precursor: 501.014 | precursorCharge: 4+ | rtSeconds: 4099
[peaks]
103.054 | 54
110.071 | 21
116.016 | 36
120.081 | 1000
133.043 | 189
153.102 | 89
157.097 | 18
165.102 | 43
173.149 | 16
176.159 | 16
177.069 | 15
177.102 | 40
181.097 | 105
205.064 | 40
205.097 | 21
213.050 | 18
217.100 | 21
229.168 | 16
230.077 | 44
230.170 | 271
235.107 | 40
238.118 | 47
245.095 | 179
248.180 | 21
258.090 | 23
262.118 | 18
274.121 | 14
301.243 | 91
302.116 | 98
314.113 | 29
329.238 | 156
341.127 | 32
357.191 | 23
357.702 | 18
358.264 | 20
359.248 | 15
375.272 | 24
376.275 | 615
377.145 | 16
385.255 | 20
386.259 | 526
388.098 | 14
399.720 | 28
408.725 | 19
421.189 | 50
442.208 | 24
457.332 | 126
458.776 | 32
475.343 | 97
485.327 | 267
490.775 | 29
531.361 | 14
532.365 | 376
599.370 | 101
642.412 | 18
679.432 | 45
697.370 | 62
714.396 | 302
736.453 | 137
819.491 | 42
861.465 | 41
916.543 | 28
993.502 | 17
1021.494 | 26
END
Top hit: [TMT6plex]-VGVNDFC[Carbamidomethyl]PM[Oxidation]GFGVK[TMT6plex] - confident
Modifications: a TMT 6/10/11-plex tag on the N-terminus, carbamidomethylation on C7, oxidation on M9 and a TMT 6/10/11-plex tag on K14 | Chemical formula: C84[13C]8H143N19[15N]2O24S2 | Monoisotopic mass: 2000.0265 Da | Intensity explained: 86% | Precursor neutral mass: 2000.027 Da | Residues the ladder does not order: P8-M9
What each peak is: imm F 120.081, imm C(cam) 133.043, internal GV 157.097, internal M[Oxidation]G-CO 177.069, internal GF-CO 177.102, internal M[Oxidation]G 205.064, internal GF 205.097, internal PM[Oxidation]-CO 217.100, internal ND 230.077, whole tag 230.170, internal PM[Oxidation] 245.095, internal C[Carbamidomethyl]P 258.090, internal GFG 262.118, a1 301.243, internal PM[Oxidation]G 302.116, b1 329.238, a2 358.264, y1-NH3 359.248, y1 376.275, internal NDF 377.145, b2 386.259, a3 457.332, y7-CH4SO^2+ 458.776, y2 475.343, b3 485.327, y7^2+ 490.775, y3 532.365, b4 599.370, y4 679.432, b5-NH3 697.370, b5 714.396, y5 736.453, y6-CH4SO 819.491, b6 861.465, y7-CH4SO 916.543, a7 993.502, b7 1021.494

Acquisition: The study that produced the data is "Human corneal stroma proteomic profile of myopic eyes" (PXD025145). Taxon: Homo sapiens. Sample conditions: run type: fraction series; material: corneal stroma tissue (surgical lenticule); clinical group: myopia; tmt channels: low myopia (3 pools) and high myopia (3 pools); fraction: fraction 14. The digesting enzyme was trypsin. Spectra from Q Exactive, fragmentation method HCD.